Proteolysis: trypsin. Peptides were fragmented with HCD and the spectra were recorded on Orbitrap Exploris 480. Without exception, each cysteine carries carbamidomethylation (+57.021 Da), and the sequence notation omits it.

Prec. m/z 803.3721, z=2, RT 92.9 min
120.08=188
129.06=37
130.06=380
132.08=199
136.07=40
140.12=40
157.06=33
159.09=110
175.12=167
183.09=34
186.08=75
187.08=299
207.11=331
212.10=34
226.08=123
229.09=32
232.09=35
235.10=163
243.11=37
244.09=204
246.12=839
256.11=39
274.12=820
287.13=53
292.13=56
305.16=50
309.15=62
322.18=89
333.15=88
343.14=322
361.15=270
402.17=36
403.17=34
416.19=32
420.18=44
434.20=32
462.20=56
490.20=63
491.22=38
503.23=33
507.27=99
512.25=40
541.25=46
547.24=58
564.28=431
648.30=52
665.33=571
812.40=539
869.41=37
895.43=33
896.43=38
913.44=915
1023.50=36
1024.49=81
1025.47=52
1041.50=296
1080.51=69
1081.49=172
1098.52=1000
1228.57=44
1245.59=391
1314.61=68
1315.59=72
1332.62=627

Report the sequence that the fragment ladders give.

From precursor m/z 803.3721 and charge 2+, the neutral mass comes to 1604.730 Da.

y-ion ladder, read starting at the C-terminus, from H2O plus a proton (19.018):
y1 175.12: +156.10 = R
y2 322.18: +147.06 = F
y4 507.27: +185.09 = a mass that would fit A + N, or G + Q
y5 564.28: +57.01 = G
y6 665.33: +101.05 = T
y7 812.40: +147.07 = F
y8 913.44: +101.04 = T
y9 1041.50: +128.06 = Q
y10 1098.52: +57.02 = G
y11 1245.59: +147.07 = F
y12 1332.62: +87.03 = S
From: last y ion; to: whole peptide (MH+); difference: 273.12 = a mass that would fit C(+57.02) + L/I, or S + W

b ladder, starting at 1.007 for a proton, read from the N-terminus:
b2 274.12: +273.11 = a mass that would fit C(+57.02) + L/I, or S + W
b3 361.15: +87.03 = S

That gives [273.11 Da]SFGQTFTG[185.09 Da]FR; these steps do not settle the rest.

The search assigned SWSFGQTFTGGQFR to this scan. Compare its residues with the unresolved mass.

273.11 = SW (calculated 273.111)
185.09 = GQ (calculated 185.080)
The whole peptide comes to 1604.737 Da, against 1604.730 measured.

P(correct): 99%
Fragment assignments: y(1) at 175.12 | y(2) at 322.18 | y(4) at 507.27 | y(5) at 564.28 | y(6) at 665.33 | y(7) at 812.40 | y(8) at 913.44 | y(9) at 1041.50 | y(10) at 1098.52 | y(11) at 1245.59 | y(12) at 1332.62 | b(2) at 274.12 | b(3) at 361.15 | y(2)-NH3 at 305.16 | y(6)-NH3 at 648.30 | y(8)-H2O at 895.43 | y(9)-H2O at 1023.50 | y(9)-H2O++ at 512.25 | y(10)-H2O at 1080.51 | y(10)-NH3 at 1081.49 | y(10)-NH3++ at 541.25 | y(11)-NH3 at 1228.57 | y(12)-H2O at 1314.61 | y(12)-NH3 at 1315.59 | b(2)-H2O at 256.11 | b(3)-H2O at 343.14 | b(4)-H2O at 490.20 | a(2) at 246.12 | a(3) at 333.15 | int. GQ at 186.08 | int. SF-CO at 207.11 | int. SF at 235.10 | int. GGQ at 243.11 | int. GQT at 287.13 | int. SFG at 292.13 | int. SFGQ at 420.18 | int. FGQT at 434.20 | immonium F at 120.08 | immonium W at 159.09 | y(8)-H2O iso1 at 896.43